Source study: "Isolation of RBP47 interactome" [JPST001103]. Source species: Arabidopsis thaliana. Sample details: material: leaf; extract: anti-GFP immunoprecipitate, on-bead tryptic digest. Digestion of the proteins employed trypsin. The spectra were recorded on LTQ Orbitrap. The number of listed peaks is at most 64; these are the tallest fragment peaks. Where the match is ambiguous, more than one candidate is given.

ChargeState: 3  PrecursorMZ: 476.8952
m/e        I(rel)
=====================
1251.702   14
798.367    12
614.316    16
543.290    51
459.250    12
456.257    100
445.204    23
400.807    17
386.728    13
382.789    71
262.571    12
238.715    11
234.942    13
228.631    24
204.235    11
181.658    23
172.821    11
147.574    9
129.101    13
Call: GGKDSPADSASPSPR - 0.90
Mods: none
Chemical formula: C57H93N19O24
Calculated mass: 1427.6641 Da
Fragment matches:
456.257: y4+
543.290: y5+
228.631: y4++
445.204: b5+
614.316: y6+
798.367: y8-H2O+